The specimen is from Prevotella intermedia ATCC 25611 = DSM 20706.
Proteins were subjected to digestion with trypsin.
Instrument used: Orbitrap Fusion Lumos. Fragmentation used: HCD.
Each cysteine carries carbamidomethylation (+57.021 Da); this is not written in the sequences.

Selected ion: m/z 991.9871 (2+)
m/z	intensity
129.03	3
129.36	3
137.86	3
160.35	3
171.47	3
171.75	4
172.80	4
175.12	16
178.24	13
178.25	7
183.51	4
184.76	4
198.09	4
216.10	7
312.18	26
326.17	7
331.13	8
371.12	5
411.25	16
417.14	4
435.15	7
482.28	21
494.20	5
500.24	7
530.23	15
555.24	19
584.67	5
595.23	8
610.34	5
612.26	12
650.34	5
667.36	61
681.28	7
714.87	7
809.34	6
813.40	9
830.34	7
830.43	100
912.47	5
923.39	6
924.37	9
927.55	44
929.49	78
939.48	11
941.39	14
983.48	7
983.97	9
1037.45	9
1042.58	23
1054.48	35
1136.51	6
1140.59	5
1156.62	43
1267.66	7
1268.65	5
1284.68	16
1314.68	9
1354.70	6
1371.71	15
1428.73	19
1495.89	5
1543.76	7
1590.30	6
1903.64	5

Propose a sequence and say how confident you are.
- (-17.03)-QLTNDGSQNIVYGQAVHR, probability 99%

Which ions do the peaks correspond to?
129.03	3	unassigned
129.36	3	unassigned
137.86	3	unassigned
160.35	3	unassigned
171.47	3	unassigned
171.75	4	unassigned
172.80	4	unassigned
175.12	16	y(1)
178.24	13	unassigned
178.25	7	unassigned
183.51	4	unassigned
184.76	4	unassigned
198.09	4	int(TN-H2O)
216.10	7	int(TN)
312.18	26	y(2)
326.17	7	b(3)
331.13	8	int(TND)
371.12	5	unassigned
411.25	16	y(3)
417.14	4	unassigned
435.15	7	unassigned
482.28	21	y(4)
494.20	5	unassigned
500.24	7	unassigned
530.23	15	unassigned
555.24	19	b(5)
584.67	5	unassigned
595.23	8	b(6)-NH3
610.34	5	y(5)
612.26	12	b(6)
650.34	5	y(6)-NH3
667.36	61	y(6)
681.28	7	b(7)-H2O
714.87	7	y(13)^2
809.34	6	b(8)-H2O
813.40	9	y(7)-NH3
830.34	7	unassigned
830.43	100	y(7)
912.47	5	y(8)-NH3
923.39	6	b(9)-H2O
924.37	9	b(9)-NH3
927.55	44	unassigned
929.49	78	y(8)
939.48	11	unassigned
941.39	14	b(9)
983.48	7	unassigned
983.97	9	unassigned
1037.45	9	b(10)-NH3
1042.58	23	y(9)
1054.48	35	b(10)
1136.51	6	b(11)-NH3
1140.59	5	unassigned
1156.62	43	y(10)
1267.66	7	y(11)-NH3
1268.65	5	unassigned
1284.68	16	y(11)
1314.68	9	unassigned
1354.70	6	unassigned
1371.71	15	y(12)
1428.73	19	y(13)
1495.89	5	unassigned
1543.76	7	y(14)
1590.30	6	unassigned
1903.64	5	unassigned

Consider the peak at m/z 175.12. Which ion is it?
Identity of m/z 175.12: y(1) - the last residue (R), charge 1+.